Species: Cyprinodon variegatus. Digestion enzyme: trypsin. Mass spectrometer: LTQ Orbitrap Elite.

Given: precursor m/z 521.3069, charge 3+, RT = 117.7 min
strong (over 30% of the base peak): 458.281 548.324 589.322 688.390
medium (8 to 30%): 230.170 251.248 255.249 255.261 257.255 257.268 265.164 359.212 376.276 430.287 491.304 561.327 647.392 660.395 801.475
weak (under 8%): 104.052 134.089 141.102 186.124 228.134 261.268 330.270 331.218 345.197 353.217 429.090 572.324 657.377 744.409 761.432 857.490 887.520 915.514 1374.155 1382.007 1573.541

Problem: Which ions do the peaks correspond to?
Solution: 104.052 [immonium M], 228.134 [internal IN], 230.170 [tag ion], 331.218 [a1], 359.212 [b1], 376.276 [y1], 430.287 [a2], 458.281 [b2], 491.304 [y2], 548.324 [y3], 561.327 [a3], 589.322 [b3], 647.392 [y4], 660.395 [a4], 688.390 [b4], 744.409 [y5-NH3], 761.432 [y5], 801.475 [b5], 857.490 [y6-NH3], 887.520 [a6], 915.514 [b6]

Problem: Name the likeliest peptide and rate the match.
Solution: [+229.1629]-EVMVINVGDK[+229.1629]
Match probability: 99%

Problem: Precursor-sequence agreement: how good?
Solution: Expected m/z 521.3056; deviation +2.4 ppm.

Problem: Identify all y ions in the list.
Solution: y1, y2, y3, y4 and y5.